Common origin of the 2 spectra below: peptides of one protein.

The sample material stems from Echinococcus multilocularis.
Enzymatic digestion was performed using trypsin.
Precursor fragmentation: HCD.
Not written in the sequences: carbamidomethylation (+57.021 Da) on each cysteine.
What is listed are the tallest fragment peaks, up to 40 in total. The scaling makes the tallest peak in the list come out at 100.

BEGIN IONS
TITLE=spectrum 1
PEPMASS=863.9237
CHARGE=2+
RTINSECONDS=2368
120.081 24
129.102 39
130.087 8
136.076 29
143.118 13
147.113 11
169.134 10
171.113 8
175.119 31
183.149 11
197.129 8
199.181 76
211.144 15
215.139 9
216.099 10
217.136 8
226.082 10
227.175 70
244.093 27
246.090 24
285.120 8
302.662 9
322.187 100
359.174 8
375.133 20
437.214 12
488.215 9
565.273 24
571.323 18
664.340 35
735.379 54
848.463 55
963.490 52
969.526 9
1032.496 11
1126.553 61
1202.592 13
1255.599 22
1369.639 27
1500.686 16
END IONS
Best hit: ILMNEYDLAVQDFR [very strong]
Assigned peaks:
Imm-F	120.081
Imm-Y	136.076
internal-AV-CO	143.118
internal-AV	171.113
y1+	175.119
a2+	199.181
internal-NE-CO	216.099
internal-NE-H2O	226.082
b2+	227.175
internal-NE	244.093
internal-MN	246.090
y2+	322.187
internal-LMN	359.174
internal-MNE	375.133
y3+	437.214
internal-LMNE	488.215
y4+	565.273
y5+	664.340
y6+	735.379
y7+	848.463
y8+	963.490
y9+	1126.553
y10+	1255.599
y11+	1369.639
y12+	1500.686

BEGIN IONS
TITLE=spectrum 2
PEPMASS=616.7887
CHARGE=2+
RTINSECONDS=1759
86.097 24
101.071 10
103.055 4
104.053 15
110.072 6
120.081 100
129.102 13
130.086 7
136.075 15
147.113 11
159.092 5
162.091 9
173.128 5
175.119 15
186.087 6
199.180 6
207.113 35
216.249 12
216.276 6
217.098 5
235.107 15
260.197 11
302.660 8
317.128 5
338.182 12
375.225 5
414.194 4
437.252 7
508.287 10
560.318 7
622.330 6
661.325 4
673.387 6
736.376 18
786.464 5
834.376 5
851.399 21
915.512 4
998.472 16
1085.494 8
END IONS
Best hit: FSFDNNAVYR [very strong]
Assigned peaks:
Imm-F	120.081
Imm-Y	136.075
y1+	175.119
internal-NA	186.087
a2+	207.113
b2-H2O+	217.098
b2+	235.107
y2+	338.182
y3+	437.252
y4+	508.287
y5+	622.330
y6+	736.376
y7-NH3+	834.376
y7+	851.399
y8+	998.472
y9+	1085.494

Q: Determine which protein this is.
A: Succinyl-CoA synthetase beta chain (EmuJ_000818100, A0A068Y734).

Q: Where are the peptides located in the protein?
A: ILMNEYDLAVQDFR (33-46), FSFDNNAVYR (248-257).

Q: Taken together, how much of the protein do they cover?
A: Residues covered: 24; residues in the protein: 430; coverage: 6%.